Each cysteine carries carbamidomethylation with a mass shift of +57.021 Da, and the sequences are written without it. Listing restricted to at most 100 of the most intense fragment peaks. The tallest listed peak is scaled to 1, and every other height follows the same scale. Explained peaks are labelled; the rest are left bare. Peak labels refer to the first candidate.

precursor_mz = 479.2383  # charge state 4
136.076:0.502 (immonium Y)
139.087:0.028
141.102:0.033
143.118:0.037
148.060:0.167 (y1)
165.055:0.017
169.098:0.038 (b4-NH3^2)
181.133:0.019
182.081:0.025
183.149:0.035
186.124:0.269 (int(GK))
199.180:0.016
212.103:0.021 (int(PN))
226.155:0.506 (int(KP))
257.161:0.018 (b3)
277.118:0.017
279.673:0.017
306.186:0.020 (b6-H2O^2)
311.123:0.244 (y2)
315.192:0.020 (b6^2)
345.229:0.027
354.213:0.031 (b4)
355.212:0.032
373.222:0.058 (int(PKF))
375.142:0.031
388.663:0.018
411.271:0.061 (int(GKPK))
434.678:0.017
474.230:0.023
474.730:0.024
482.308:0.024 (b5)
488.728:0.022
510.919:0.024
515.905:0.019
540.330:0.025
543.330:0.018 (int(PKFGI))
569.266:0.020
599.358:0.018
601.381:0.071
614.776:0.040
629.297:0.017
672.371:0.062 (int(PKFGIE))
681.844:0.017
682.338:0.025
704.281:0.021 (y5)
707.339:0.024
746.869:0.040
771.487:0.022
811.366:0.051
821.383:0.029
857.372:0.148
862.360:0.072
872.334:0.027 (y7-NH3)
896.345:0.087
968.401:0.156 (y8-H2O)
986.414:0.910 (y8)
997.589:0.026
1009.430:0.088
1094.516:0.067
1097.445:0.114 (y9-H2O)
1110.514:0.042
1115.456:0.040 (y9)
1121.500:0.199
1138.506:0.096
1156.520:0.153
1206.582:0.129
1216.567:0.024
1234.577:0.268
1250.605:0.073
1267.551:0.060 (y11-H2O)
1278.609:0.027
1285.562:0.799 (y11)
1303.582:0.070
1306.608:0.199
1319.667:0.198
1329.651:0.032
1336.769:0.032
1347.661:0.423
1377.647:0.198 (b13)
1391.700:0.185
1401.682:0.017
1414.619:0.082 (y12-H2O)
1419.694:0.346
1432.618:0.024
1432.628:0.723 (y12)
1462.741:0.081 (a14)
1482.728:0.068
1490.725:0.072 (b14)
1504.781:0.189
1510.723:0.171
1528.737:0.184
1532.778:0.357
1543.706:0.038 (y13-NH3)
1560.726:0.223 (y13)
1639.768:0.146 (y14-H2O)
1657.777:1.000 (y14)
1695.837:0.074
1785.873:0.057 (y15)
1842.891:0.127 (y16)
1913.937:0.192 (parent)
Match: AGKPKFGIEPNAELIYE, carrying a calcium ion in place of two protons (+37.947 Da) at an undetermined site (0.90)

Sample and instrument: The sample was prepared from Homo sapiens. Conditions of this sample: strain: HEK 293T cells (expression host); material: purified recombinant Sgk3 protein; extract: GluC digest. Enzyme: Glu-C. Data acquired on Q Exactive. The peak lists were processed by MaxQuant, which moves fragments of known charge to their 1+ m/z.